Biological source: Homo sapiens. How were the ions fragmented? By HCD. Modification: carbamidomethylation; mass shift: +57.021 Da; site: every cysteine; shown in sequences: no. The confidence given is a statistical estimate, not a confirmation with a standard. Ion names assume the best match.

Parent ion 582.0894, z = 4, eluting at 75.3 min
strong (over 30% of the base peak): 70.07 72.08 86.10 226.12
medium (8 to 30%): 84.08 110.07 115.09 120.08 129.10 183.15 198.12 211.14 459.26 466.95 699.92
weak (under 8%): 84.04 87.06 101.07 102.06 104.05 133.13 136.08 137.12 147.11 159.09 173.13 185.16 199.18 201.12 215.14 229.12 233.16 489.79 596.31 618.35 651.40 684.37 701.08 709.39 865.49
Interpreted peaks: {"70.07": "imm. P", "72.08": "imm. V", "84.04": "imm. E-H2O", "84.08": "imm. K-NH3", "86.10": "imm. L/I", "87.06": "imm. N", "101.07": "imm. Q", "102.06": "imm. E", "110.07": "imm. H", "120.08": "imm. F", "129.10": "y1-H2O", "147.11": "y1", "173.13": "int. LS-CO", "183.15": "int. PL-CO", "198.12": "a2", "201.12": "int. LS", "211.14": "int. PL", "226.12": "b2", "459.26": "y4", "466.95": "y13(3+)", "489.79": "y9(2+)", "596.31": "y5", "651.40": "y12(2+)", "699.92": "y13(2+)", "709.39": "y6", "865.49": "y8"}
Best candidate: PQPLSFKEPPLLLGVLHPNTK
Confidence: 0.90
Mods: none | Calculated monoisotopic mass: 2324.3256 Da | Matched intensity: 84% | Cleavages seen: 9 of 20 | Protein's organism: Homo sapiens